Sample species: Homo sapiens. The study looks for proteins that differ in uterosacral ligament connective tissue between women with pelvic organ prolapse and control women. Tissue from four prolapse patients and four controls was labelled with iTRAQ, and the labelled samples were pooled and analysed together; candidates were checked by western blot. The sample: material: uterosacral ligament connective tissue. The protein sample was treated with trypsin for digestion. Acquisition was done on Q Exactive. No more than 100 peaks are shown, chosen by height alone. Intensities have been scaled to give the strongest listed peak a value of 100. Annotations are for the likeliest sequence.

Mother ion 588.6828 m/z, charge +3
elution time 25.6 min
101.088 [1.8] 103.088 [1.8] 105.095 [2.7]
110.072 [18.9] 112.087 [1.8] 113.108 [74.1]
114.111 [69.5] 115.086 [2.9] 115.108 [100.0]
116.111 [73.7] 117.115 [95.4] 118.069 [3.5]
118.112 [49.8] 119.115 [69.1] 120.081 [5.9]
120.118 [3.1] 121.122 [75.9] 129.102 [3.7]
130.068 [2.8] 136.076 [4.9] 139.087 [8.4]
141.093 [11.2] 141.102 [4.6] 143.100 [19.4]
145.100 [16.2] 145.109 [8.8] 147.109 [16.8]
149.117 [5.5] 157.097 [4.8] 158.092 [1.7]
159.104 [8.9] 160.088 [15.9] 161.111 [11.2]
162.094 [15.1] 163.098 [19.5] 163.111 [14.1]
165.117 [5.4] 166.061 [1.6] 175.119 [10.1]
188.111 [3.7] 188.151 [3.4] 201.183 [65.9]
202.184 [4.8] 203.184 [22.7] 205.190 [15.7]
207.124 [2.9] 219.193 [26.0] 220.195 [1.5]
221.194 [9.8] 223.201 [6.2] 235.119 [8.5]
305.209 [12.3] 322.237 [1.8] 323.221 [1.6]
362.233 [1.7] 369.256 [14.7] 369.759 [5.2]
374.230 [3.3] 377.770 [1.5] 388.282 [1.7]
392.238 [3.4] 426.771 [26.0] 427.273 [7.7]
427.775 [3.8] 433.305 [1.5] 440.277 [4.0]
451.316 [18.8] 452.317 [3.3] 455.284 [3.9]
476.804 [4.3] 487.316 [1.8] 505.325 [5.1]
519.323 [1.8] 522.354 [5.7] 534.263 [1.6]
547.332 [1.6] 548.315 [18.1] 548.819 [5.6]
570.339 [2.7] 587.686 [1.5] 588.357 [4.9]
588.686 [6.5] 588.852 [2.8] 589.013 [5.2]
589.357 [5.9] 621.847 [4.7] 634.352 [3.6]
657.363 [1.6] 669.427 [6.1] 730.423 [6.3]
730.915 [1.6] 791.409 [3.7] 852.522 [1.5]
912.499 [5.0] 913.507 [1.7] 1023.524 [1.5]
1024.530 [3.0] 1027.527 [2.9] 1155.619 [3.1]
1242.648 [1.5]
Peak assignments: y1 +K[+304.2054] 451.316 | y2 +A 522.354 | y3 +F 669.427 | y6 +GAD 912.499 | y7 +D 1027.527 | b1++ +[+304.2054]-K[+304.2054] 369.256 | b2 +D 852.522 | b2++ 426.771 | b3++ +G 455.284 | b5++ +AD 548.315 | b6++ +F 621.847 | b7++ +A 657.363 | y1-H2O 433.305 | y2-NH3 505.325 | precursor+++ 588.686 | whole tag 305.209 | reporter ion 113.108 | reporter ion 114.111 | reporter ion 115.108 | reporter ion 116.111 | reporter ion 117.115 | reporter ion 118.112 | reporter ion 119.115 | reporter ion 120.118 | reporter ion 121.122 | b1++ M+1 369.759 | b2++ M+1 427.273 | b2++ M+2 427.775 | y1 M+1 452.317 | b5++ M+1 548.819 | y6 M+1 913.507
Peptide call: [+304.2054]-K[+304.2054]DGADFAK[+304.2054]
Probability: 0.99
Mods: an iTRAQ 8-plex tag on the N-terminus, an iTRAQ 8-plex tag on K1 and an iTRAQ 8-plex tag on K8
Molecular formula: C58[13C]21H130N19[15N]3O22
Calculated mass: 1763.0346 Da
Error: -4.5 ppm
Bonds covered: 6 of 7
Observed mass: 1763.027 Da
Order taken from the database: A4-D5